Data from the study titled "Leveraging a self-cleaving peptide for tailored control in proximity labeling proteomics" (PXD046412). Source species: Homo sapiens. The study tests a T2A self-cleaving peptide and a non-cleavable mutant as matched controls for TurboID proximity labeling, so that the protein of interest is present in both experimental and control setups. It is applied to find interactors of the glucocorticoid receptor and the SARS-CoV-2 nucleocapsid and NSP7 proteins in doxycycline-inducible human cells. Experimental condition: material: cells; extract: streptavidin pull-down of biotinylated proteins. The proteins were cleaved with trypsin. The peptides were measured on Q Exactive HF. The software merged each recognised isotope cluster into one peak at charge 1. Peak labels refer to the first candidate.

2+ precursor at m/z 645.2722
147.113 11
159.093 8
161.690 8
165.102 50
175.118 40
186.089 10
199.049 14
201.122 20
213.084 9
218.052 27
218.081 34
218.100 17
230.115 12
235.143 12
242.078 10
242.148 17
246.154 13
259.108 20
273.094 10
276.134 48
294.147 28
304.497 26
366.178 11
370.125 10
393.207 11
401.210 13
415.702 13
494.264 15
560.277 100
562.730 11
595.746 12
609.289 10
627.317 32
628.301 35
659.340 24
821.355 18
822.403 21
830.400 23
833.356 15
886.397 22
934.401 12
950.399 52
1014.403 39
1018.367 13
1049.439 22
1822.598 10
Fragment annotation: y1 at 147.113; y2 at 294.147; y4 at 494.264; y5 at 609.289; y8 at 1014.403; b2 at 276.134; y9-18(2+) at 562.730; b2-17 at 259.108
Possible sequences:
- FQEEM(ox)DTVM(ox)K (prob. 0.99)
Monoisotopic mass: 1288.5315 Da
Precursor error: -1.3 ppm
Intensity explained: 18%
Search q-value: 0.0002
From protein: Nucleolar GTP-binding protein 2 (GNL2, Q13823)
Protein positions: 95-104